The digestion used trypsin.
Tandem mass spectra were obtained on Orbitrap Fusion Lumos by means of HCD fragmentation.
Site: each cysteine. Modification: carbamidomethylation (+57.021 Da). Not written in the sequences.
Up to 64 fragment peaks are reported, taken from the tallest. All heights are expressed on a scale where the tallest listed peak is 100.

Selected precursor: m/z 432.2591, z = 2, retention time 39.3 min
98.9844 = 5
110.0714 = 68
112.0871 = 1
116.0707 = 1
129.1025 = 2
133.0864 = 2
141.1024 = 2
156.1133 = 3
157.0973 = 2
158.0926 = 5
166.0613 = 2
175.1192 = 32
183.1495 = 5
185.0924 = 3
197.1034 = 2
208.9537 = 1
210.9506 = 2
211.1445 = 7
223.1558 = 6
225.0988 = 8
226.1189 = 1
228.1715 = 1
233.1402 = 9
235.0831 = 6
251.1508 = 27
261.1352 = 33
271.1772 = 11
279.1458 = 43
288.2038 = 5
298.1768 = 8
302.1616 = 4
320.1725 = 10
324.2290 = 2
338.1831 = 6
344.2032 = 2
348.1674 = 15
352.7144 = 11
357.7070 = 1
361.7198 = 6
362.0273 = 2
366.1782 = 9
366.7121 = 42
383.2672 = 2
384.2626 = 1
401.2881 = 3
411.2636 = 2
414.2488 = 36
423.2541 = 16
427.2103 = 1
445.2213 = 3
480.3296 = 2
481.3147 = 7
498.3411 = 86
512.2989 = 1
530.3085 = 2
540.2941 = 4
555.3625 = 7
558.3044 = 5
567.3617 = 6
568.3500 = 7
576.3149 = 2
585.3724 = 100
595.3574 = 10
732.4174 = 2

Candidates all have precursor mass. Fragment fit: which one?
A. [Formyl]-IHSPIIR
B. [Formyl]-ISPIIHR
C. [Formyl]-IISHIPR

Choice A ([Formyl]-IHSPIIR). How many b and y ions does each candidate match? 9 for A, 2 for B and 2 for C.

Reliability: 0.90
Peaks accounted for:
| m/z | ion |
|---|---|
| 175.1192 | y1+ |
| 288.2038 | y2+ |
| 401.2881 | y3+ |
| 498.3411 | y4+ |
| 585.3724 | y5+ |
| 361.7198 | y6++ |
| 279.1458 | b2+ |
| 366.1782 | b3+ |
| 576.3149 | b5+ |
| 158.0926 | y1-NH3+ |
| 271.1772 | y2-NH3+ |
| 384.2626 | y3-NH3+ |
| 480.3296 | y4-H2O+ |
| 481.3147 | y4-NH3+ |
| 567.3617 | y5-H2O+ |
| 568.3500 | y5-NH3+ |
| 352.7144 | y6-H2O++ |
| 261.1352 | b2-H2O+ |
| 348.1674 | b3-H2O+ |
| 445.2213 | b4-H2O+ |
| 558.3044 | b5-H2O+ |
| 251.1508 | a2+ |
| 338.1831 | a3+ |
| 423.2541 | p-H2O++ |
| 157.0973 | int(SP-CO) |
| 183.1495 | int(PI-CO) |
| 185.0924 | int(SP) |
| 197.1034 | int(HS-CO) |
| 211.1445 | int(PI) |
| 225.0988 | int(HS) |
| 298.1768 | int(SPI) |
| 324.2290 | int(PII) |
| 411.2636 | int(SPII) |
| 110.0714 | immonium H |
| 112.0871 | immonium R-NH3 |